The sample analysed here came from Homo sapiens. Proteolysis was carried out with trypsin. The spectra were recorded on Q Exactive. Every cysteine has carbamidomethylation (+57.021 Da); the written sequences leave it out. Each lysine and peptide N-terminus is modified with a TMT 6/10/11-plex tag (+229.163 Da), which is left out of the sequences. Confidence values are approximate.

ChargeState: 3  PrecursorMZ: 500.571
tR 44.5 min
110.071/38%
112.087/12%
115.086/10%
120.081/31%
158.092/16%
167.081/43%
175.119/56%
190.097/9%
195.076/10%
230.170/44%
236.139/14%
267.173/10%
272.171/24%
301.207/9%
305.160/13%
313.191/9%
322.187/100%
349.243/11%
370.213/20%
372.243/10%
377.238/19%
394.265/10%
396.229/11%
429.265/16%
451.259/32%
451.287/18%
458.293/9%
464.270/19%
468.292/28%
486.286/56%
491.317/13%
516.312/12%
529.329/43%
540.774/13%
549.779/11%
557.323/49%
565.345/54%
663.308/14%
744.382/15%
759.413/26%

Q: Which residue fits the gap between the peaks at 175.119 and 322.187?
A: The difference is 147.068, which corresponds to phenylalanine (F), residue mass 147.068.

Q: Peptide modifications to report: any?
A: Yes: phosphorylation on S4.

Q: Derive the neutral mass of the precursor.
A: By the relation M = (m/z − 1.00728) × 3, M is 1498.691 Da.

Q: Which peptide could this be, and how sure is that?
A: FRHS[Phospho]PEDFR
Estimated confidence: almost certain

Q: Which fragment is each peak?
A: 110.071 -> imm(H), 112.087 -> imm(R-17), 120.081 -> imm(F), 158.092 -> y1-17, 175.119 -> y1, 230.170 -> whole tag, 267.173 -> b2^2, 305.160 -> y2-17, 322.187 -> y2, 349.243 -> a1, 370.213 -> b4-98^2, 377.238 -> b1, 516.312 -> b2-17, 540.774 -> b7-98^2, 663.308 -> y5

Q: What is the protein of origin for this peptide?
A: RNA-binding protein 12B (RBM12B, Q8IXT5), residues 572 to 580.

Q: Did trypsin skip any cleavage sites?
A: 1 found, after R2.

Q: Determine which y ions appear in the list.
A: y1, y2 and y5.